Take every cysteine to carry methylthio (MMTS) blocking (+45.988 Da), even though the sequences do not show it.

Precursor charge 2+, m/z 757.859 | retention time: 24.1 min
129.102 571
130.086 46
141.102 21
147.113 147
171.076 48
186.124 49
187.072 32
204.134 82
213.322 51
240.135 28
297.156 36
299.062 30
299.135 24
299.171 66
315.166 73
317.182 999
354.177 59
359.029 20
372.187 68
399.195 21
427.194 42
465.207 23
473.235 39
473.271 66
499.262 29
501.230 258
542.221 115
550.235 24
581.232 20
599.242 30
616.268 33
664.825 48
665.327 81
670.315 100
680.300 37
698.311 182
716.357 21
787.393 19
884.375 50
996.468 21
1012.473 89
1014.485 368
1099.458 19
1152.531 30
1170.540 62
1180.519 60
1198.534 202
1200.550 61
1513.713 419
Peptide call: GEKGEP(ox)GGAGADGVP(ox)GK, 70%
Measured neutral mass: 1513.703 Da
Assigned peaks: 129.102 y1-H2O, 130.086 y1-NH3, 147.113 y1, 171.076 int(P(ox)G), 186.124 y2-H2O, 187.072 b2, 204.134 y2, 297.156 b3-H2O, 299.135 int(P(ox)GGA), 299.171 y3-H2O, 315.166 b3, 317.182 y3, 354.177 b4-H2O, 372.187 b4, 427.194 int(P(ox)GGAGA), 473.235 a5, 473.271 y5, 501.230 b5, 550.235 b13^2+, 664.825 y15^2+, 716.357 y8, 787.393 y9, 996.468 y12-H2O, 1014.485 y12, 1099.458 b13, 1170.540 a14, 1180.519 b14-H2O, 1198.534 b14, 1200.550 y14

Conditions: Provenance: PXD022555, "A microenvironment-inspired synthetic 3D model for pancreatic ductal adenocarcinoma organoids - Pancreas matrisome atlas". The sample under study is from Mus musculus. Sample conditions: strain: C57BL/6; material: pancreas; health: normal; extract: extracellular matrix proteins. Digestion protease: trypsin. Instrument: Q Exactive HF-X.